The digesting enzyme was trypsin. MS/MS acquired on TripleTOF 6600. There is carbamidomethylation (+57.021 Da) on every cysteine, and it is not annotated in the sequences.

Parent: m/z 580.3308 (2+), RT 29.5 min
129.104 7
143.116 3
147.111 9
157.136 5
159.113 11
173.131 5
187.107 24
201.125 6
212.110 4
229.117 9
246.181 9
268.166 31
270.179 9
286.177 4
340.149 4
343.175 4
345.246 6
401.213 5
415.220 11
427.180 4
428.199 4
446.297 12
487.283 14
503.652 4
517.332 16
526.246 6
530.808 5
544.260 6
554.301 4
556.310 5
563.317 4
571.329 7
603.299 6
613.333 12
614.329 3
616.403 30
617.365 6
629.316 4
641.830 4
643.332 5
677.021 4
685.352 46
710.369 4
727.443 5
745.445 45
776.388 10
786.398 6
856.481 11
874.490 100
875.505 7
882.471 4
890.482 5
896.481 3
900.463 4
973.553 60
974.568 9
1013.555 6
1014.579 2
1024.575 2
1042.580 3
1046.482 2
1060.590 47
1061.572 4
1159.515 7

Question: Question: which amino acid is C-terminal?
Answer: Lysine (K).

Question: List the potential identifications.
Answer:
* VSVEEVATVVK (99%)

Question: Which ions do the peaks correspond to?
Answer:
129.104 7 ?
143.116 3 ?
147.111 9 y1
157.136 5 ?
159.113 11 a2
173.131 5 ?
187.107 24 b2
201.125 6 internal-TV
212.110 4 ?
229.117 9 internal-VE
246.181 9 y2
268.166 31 b3-H2O
270.179 9 ?
286.177 4 b3
340.149 4 ?
343.175 4 ?
345.246 6 y3
401.213 5 ?
415.220 11 b4
427.180 4 ?
428.199 4 ?
446.297 12 y4
487.283 14 y9(2+)
503.652 4 ?
517.332 16 y5
526.246 6 b5-H2O
530.808 5 y10(2+)
544.260 6 b5
554.301 4 ?
556.310 5 ?
563.317 4 ?
571.329 7 parent-H2O(2+)
603.299 6 ?
613.333 12 ?
614.329 3 ?
616.403 30 y6
617.365 6 ?
629.316 4 ?
641.830 4 ?
643.332 5 b6
677.021 4 ?
685.352 46 ?
710.369 4 ?
727.443 5 y7-H2O
745.445 45 y7
776.388 10 ?
786.398 6 ?
856.481 11 y8-H2O
874.490 100 y8
875.505 7 ?
882.471 4 ?
890.482 5 ?
896.481 3 b9-H2O
900.463 4 ?
973.553 60 y9
974.568 9 ?
1013.555 6 b10
1014.579 2 ?
1024.575 2 ?
1042.580 3 y10-H2O
1046.482 2 ?
1060.590 47 y10
1061.572 4 ?
1159.515 7 ?

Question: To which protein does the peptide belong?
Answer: glycine--tRNA ligase (CEY00_Acc26858, A0A2R6PV14), residues 594 to 604.

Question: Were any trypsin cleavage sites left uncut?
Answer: No.

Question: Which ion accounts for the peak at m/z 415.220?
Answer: m/z 415.220 is labelled b4, which refers to the first 4 residues (VSVE), charge 1+.

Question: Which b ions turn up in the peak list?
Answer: b2, b3, b4, b5, b6 and b10.